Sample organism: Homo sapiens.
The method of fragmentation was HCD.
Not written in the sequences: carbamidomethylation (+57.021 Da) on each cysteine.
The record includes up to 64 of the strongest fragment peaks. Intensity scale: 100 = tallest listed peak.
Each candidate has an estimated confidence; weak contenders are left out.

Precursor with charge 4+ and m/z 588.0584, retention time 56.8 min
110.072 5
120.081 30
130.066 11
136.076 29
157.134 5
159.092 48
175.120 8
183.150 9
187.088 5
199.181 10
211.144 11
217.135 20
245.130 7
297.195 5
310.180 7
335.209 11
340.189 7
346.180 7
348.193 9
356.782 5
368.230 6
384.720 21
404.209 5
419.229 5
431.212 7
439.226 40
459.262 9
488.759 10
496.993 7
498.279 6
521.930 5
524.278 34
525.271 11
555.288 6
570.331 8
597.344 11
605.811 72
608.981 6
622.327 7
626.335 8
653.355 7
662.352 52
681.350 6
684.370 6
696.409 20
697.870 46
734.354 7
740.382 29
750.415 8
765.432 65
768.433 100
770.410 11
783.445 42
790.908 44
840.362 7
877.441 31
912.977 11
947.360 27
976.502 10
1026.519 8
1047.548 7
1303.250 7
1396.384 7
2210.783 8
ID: AGGPLEPFWALYAVHNQSHVR
P(correct): 99%
Modified residues: none; Chemical formula: C109H157N31O28; Monoisotopic mass: 2348.1814 Da; Protein's organism: Homo sapiens; Order taken from the database: A1-E6, S18-V20
Fragment ions:
m/z 605.811: y10²⁺
m/z 662.352: y11²⁺
m/z 159.092: Imm-W
m/z 697.870: y12²⁺
m/z 790.908: y13²⁺
m/z 439.226: y7²⁺
m/z 524.278: y9²⁺
m/z 877.441: y7
m/z 120.081: Imm-F
m/z 136.076: Imm-Y
m/z 740.382: y6
m/z 217.135: int PF-CO
m/z 525.271: b6
m/z 211.144: int PL
m/z 912.977: y15²⁺
m/z 976.502: y8
m/z 488.759: y8²⁺
m/z 183.150: int PL-CO
m/z 348.193: int ALY
m/z 1026.519: b10
m/z 175.120: y1
m/z 626.335: y5
m/z 1047.548: y9
m/z 340.189: int PLE
m/z 653.355: y11-H2O²⁺
m/z 431.212: int PFW
m/z 245.130: int PF
m/z 622.327: b7
m/z 498.279: y4
m/z 608.981: y15³⁺
m/z 419.229: int ALYA
m/z 110.072: Imm-H
m/z 404.209: y10³⁺